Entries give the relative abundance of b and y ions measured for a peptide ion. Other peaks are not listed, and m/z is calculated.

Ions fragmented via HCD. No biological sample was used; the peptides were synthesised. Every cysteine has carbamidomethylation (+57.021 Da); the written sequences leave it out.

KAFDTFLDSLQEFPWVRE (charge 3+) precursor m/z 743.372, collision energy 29
• peak_mz = 148.060 | intensity = 13 | ion = y1
• peak_mz = 304.162 | intensity = 13 | ion = y2
• peak_mz = 343.685 | intensity = 34 | ion = y5^2
• peak_mz = 347.208 | intensity = 2 | ion = b3
• peak_mz = 403.230 | intensity = 7 | ion = y3
• peak_mz = 417.219 | intensity = 9 | ion = y6^2
• peak_mz = 462.235 | intensity = 3 | ion = b4
• peak_mz = 469.735 | intensity = 2 | ion = b8^2
• peak_mz = 513.251 | intensity = 5 | ion = b9^2
• peak_mz = 545.769 | intensity = 3 | ion = y8^2
• peak_mz = 563.282 | intensity = 3 | ion = b5
• peak_mz = 569.793 | intensity = 3 | ion = b10^2
• peak_mz = 589.309 | intensity = 12 | ion = y4
• peak_mz = 602.311 | intensity = 3 | ion = y9^2
• peak_mz = 633.822 | intensity = 4 | ion = b11^2
• peak_mz = 686.362 | intensity = 100 | ion = y5
• peak_mz = 698.343 | intensity = 14 | ion = b12^2
• peak_mz = 710.351 | intensity = 11 | ion = b6
• peak_mz = 823.435 | intensity = 8 | ion = b7
• peak_mz = 833.430 | intensity = 34 | ion = y6
• peak_mz = 938.462 | intensity = 10 | ion = b8
• peak_mz = 962.473 | intensity = 29 | ion = y7
• peak_mz = 1025.494 | intensity = 21 | ion = b9
• peak_mz = 1090.532 | intensity = 18 | ion = y8
• peak_mz = 1138.578 | intensity = 12 | ion = b10
• peak_mz = 1266.636 | intensity = 4 | ion = b11
• peak_mz = 1395.679 | intensity = 6 | ion = b12

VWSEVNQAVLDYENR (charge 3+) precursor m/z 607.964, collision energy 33
• peak_mz = 175.119 | intensity = 31 | ion = y1
• peak_mz = 286.155 | intensity = 19 | ion = b2
• peak_mz = 289.162 | intensity = 21 | ion = y2
• peak_mz = 373.187 | intensity = 4 | ion = b3
• peak_mz = 418.204 | intensity = 10 | ion = y3
• peak_mz = 502.230 | intensity = 18 | ion = b4
• peak_mz = 581.268 | intensity = 62 | ion = y4
• peak_mz = 601.298 | intensity = 15 | ion = b5
• peak_mz = 696.295 | intensity = 69 | ion = y5
• peak_mz = 715.341 | intensity = 6 | ion = b6
• peak_mz = 809.379 | intensity = 100 | ion = y6
• peak_mz = 843.400 | intensity = 10 | ion = b7
• peak_mz = 908.447 | intensity = 48 | ion = y7
• peak_mz = 914.437 | intensity = 9 | ion = b8
• peak_mz = 979.484 | intensity = 22 | ion = y8
• peak_mz = 1107.543 | intensity = 4 | ion = y9
• peak_mz = 1221.586 | intensity = 4 | ion = y10

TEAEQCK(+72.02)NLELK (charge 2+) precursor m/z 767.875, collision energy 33
• peak_mz = 147.113 | intensity = 23 | ion = y1
• peak_mz = 231.098 | intensity = 100 | ion = b2
• peak_mz = 260.197 | intensity = 34 | ion = y2
• peak_mz = 302.135 | intensity = 39 | ion = b3
• peak_mz = 389.239 | intensity = 20 | ion = y3
• peak_mz = 431.177 | intensity = 9 | ion = b4
• peak_mz = 502.324 | intensity = 15 | ion = y4
• peak_mz = 559.236 | intensity = 3 | ion = b5
• peak_mz = 616.366 | intensity = 30 | ion = y5
• peak_mz = 816.483 | intensity = 31 | ion = y6

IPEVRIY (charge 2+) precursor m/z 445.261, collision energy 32
• peak_mz = 182.081 | intensity = 4 | ion = y1
• peak_mz = 211.144 | intensity = 2 | ion = b2
• peak_mz = 298.182 | intensity = 3 | ion = b5^2
• peak_mz = 388.719 | intensity = 100 | ion = y6^2
• peak_mz = 451.266 | intensity = 5 | ion = y3
• peak_mz = 550.335 | intensity = 42 | ion = y4
• peak_mz = 595.356 | intensity = 4 | ion = b5
• peak_mz = 679.377 | intensity = 60 | ion = y5
• peak_mz = 776.430 | intensity = 58 | ion = y6

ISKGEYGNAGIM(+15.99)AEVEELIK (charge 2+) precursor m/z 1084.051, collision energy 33
• peak_mz = 147.113 | intensity = 100 | ion = y1
• peak_mz = 260.197 | intensity = 100 | ion = y2
• peak_mz = 329.218 | intensity = 45 | ion = b3
• peak_mz = 373.281 | intensity = 75 | ion = y3
• peak_mz = 386.240 | intensity = 15 | ion = b4
• peak_mz = 502.324 | intensity = 85 | ion = y4
• peak_mz = 515.282 | intensity = 90 | ion = b5
• peak_mz = 631.366 | intensity = 70 | ion = y5
• peak_mz = 678.346 | intensity = 65 | ion = b6
• peak_mz = 719.338 | intensity = 25 | ion = b14^2
• peak_mz = 730.435 | intensity = 25 | ion = y6
• peak_mz = 735.367 | intensity = 25 | ion = b7
• peak_mz = 833.393 | intensity = 15 | ion = b16^2
• peak_mz = 849.410 | intensity = 55 | ion = b8
• peak_mz = 859.477 | intensity = 25 | ion = y7
• peak_mz = 920.447 | intensity = 25 | ion = b9
• peak_mz = 930.514 | intensity = 70 | ion = y8
• peak_mz = 977.469 | intensity = 45 | ion = b10
• peak_mz = 983.993 | intensity = 25 | ion = y18^2
• peak_mz = 1077.550 | intensity = 65 | ion = y9
• peak_mz = 1090.553 | intensity = 55 | ion = b11
• peak_mz = 1247.655 | intensity = 45 | ion = y11
• peak_mz = 1318.692 | intensity = 15 | ion = y12
• peak_mz = 1489.757 | intensity = 15 | ion = y14

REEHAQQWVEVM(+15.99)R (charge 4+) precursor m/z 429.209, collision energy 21
• peak_mz = 175.119 | intensity = 6 | ion = y1
• peak_mz = 211.115 | intensity = 2 | ion = y3^2
• peak_mz = 322.154 | intensity = 8 | ion = y2
• peak_mz = 325.171 | intensity = 2 | ion = y5^2
• peak_mz = 355.834 | intensity = 32 | ion = b8^3
• peak_mz = 376.178 | intensity = 8 | ion = b6^2
• peak_mz = 421.223 | intensity = 29 | ion = y3
• peak_mz = 440.207 | intensity = 83 | ion = b7^2
• peak_mz = 533.247 | intensity = 82 | ion = b8^2
• peak_mz = 550.265 | intensity = 100 | ion = y4
• peak_mz = 552.253 | intensity = 8 | ion = b4
• peak_mz = 582.781 | intensity = 17 | ion = b9^2
• peak_mz = 623.290 | intensity = 2 | ion = b5
• peak_mz = 647.302 | intensity = 9 | ion = b10^2
• peak_mz = 649.334 | intensity = 11 | ion = y5
• peak_mz = 751.348 | intensity = 3 | ion = b6
• peak_mz = 879.407 | intensity = 5 | ion = b7

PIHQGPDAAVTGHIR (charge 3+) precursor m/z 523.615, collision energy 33
• peak_mz = 175.119 | intensity = 13 | ion = y1
• peak_mz = 211.144 | intensity = 2 | ion = b2
• peak_mz = 213.135 | intensity = 5 | ion = y3^2
• peak_mz = 238.634 | intensity = 1 | ion = b4^2
• peak_mz = 241.645 | intensity = 6 | ion = y4^2
• peak_mz = 267.145 | intensity = 2 | ion = b5^2
• peak_mz = 288.203 | intensity = 7 | ion = y2
• peak_mz = 292.169 | intensity = 15 | ion = y5^2
• peak_mz = 315.672 | intensity = 1 | ion = b6^2
• peak_mz = 341.703 | intensity = 5 | ion = y6^2
• peak_mz = 348.203 | intensity = 9 | ion = b3
• peak_mz = 373.185 | intensity = 24 | ion = b7^2
• peak_mz = 377.222 | intensity = 2 | ion = y7^2
• peak_mz = 408.704 | intensity = 16 | ion = b8^2
• peak_mz = 412.741 | intensity = 1 | ion = y8^2
• peak_mz = 425.262 | intensity = 8 | ion = y3
• peak_mz = 444.222 | intensity = 7 | ion = b9^2
• peak_mz = 476.262 | intensity = 6 | ion = b4
• peak_mz = 482.283 | intensity = 42 | ion = y4
• peak_mz = 518.780 | intensity = 1 | ion = y10^2
• peak_mz = 533.283 | intensity = 6 | ion = b5
• peak_mz = 544.280 | intensity = 1 | ion = b11^2
• peak_mz = 547.291 | intensity = 2 | ion = y11^2
• peak_mz = 583.331 | intensity = 100 | ion = y5
• peak_mz = 611.320 | intensity = 1 | ion = y12^2
• peak_mz = 641.320 | intensity = 1 | ion = b13^2
• peak_mz = 679.850 | intensity = 2 | ion = y13^2
• peak_mz = 682.399 | intensity = 35 | ion = y6
• peak_mz = 745.363 | intensity = 8 | ion = b7
• peak_mz = 753.437 | intensity = 15 | ion = y7
• peak_mz = 816.400 | intensity = 13 | ion = b8
• peak_mz = 824.474 | intensity = 6 | ion = y8
• peak_mz = 887.437 | intensity = 23 | ion = b9
• peak_mz = 939.501 | intensity = 3 | ion = y9
• peak_mz = 986.505 | intensity = 2 | ion = b10
• peak_mz = 1036.553 | intensity = 1 | ion = y10
• peak_mz = 1093.575 | intensity = 3 | ion = y11
• peak_mz = 1221.633 | intensity = 1 | ion = y12

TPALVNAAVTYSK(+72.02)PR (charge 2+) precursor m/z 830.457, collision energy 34
• peak_mz = 175.119 | intensity = 5 | ion = y1
• peak_mz = 199.108 | intensity = 21 | ion = b2
• peak_mz = 270.145 | intensity = 59 | ion = b3
• peak_mz = 272.172 | intensity = 10 | ion = y2
• peak_mz = 383.229 | intensity = 33 | ion = b4
• peak_mz = 472.288 | intensity = 4 | ion = y3
• peak_mz = 482.297 | intensity = 9 | ion = b5
• peak_mz = 559.320 | intensity = 7 | ion = y4
• peak_mz = 596.340 | intensity = 3 | ion = b6
• peak_mz = 667.377 | intensity = 4 | ion = b7
• peak_mz = 722.383 | intensity = 11 | ion = y5
• peak_mz = 738.414 | intensity = 2 | ion = b8
• peak_mz = 779.933 | intensity = 1 | ion = y14^2
• peak_mz = 823.431 | intensity = 34 | ion = y6
• peak_mz = 837.483 | intensity = 1 | ion = b9
• peak_mz = 922.499 | intensity = 31 | ion = y7
• peak_mz = 993.536 | intensity = 51 | ion = y8
• peak_mz = 1064.573 | intensity = 34 | ion = y9
• peak_mz = 1178.616 | intensity = 100 | ion = y10
• peak_mz = 1277.685 | intensity = 60 | ion = y11
• peak_mz = 1390.769 | intensity = 17 | ion = y12
• peak_mz = 1461.806 | intensity = 13 | ion = y13

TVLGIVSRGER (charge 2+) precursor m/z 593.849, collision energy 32
• peak_mz = 175.119 | intensity = 100 | ion = y1
• peak_mz = 201.123 | intensity = 83 | ion = b2
• peak_mz = 371.229 | intensity = 17 | ion = b4
• peak_mz = 493.791 | intensity = 67 | ion = y9^2
• peak_mz = 873.490 | intensity = 33 | ion = y8
• peak_mz = 986.574 | intensity = 33 | ion = y9
• peak_mz = 1012.579 | intensity = 67 | ion = b10

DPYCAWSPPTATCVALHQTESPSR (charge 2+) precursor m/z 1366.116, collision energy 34
• peak_mz = 175.119 | intensity = 7 | ion = y1
• peak_mz = 213.087 | intensity = 11 | ion = b2
• peak_mz = 359.204 | intensity = 11 | ion = y3
• peak_mz = 376.150 | intensity = 16 | ion = b3
• peak_mz = 446.236 | intensity = 26 | ion = y4
• peak_mz = 536.181 | intensity = 19 | ion = b4
• peak_mz = 607.218 | intensity = 40 | ion = b5
• peak_mz = 676.326 | intensity = 12 | ion = y6
• peak_mz = 793.297 | intensity = 19 | ion = b6
• peak_mz = 804.385 | intensity = 34 | ion = y7
• peak_mz = 877.928 | intensity = 12 | ion = y16^2
• peak_mz = 880.329 | intensity = 30 | ion = b7
• peak_mz = 926.455 | intensity = 100 | ion = y17^2
• peak_mz = 941.444 | intensity = 41 | ion = y8
• peak_mz = 969.971 | intensity = 6 | ion = y18^2
• peak_mz = 1054.528 | intensity = 19 | ion = y9
• peak_mz = 1125.565 | intensity = 22 | ion = y10
• peak_mz = 1224.633 | intensity = 7 | ion = y11
• peak_mz = 1384.664 | intensity = 17 | ion = y12
• peak_mz = 1485.711 | intensity = 14 | ion = y13
• peak_mz = 1556.749 | intensity = 10 | ion = y14
• peak_mz = 1754.849 | intensity = 22 | ion = y16
• peak_mz = 1851.902 | intensity = 85 | ion = y17
• peak_mz = 1938.934 | intensity = 20 | ion = y18

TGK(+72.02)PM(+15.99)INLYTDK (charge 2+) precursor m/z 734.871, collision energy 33
• peak_mz = 147.113 | intensity = 15 | ion = y1
• peak_mz = 159.076 | intensity = 5 | ion = b2
• peak_mz = 262.140 | intensity = 9 | ion = y2
• peak_mz = 359.193 | intensity = 87 | ion = b3
• peak_mz = 363.187 | intensity = 12 | ion = y3
• peak_mz = 456.245 | intensity = 1 | ion = b4
• peak_mz = 526.251 | intensity = 15 | ion = y4
• peak_mz = 555.779 | intensity = 43 | ion = y9^2
• peak_mz = 603.281 | intensity = 2 | ion = b5
• peak_mz = 639.335 | intensity = 9 | ion = y5
• peak_mz = 655.837 | intensity = 8 | ion = y10^2
• peak_mz = 716.365 | intensity = 2 | ion = b6
• peak_mz = 753.378 | intensity = 19 | ion = y6
• peak_mz = 830.408 | intensity = 1 | ion = b7
• peak_mz = 866.462 | intensity = 19 | ion = y7
• peak_mz = 943.492 | intensity = 1 | ion = b8
• peak_mz = 1013.497 | intensity = 8 | ion = y8
• peak_mz = 1110.550 | intensity = 100 | ion = y9
• peak_mz = 1367.688 | intensity = 1 | ion = y11

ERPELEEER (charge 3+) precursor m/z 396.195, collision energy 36
• peak_mz = 175.119 | intensity = 72 | ion = y1
• peak_mz = 286.151 | intensity = 46 | ion = b2
• peak_mz = 304.162 | intensity = 57 | ion = y2
• peak_mz = 383.204 | intensity = 16 | ion = b3
• peak_mz = 433.204 | intensity = 54 | ion = y3
• peak_mz = 512.246 | intensity = 100 | ion = b4
• peak_mz = 562.247 | intensity = 44 | ion = y4
• peak_mz = 625.330 | intensity = 11 | ion = b5
• peak_mz = 675.331 | intensity = 6 | ion = y5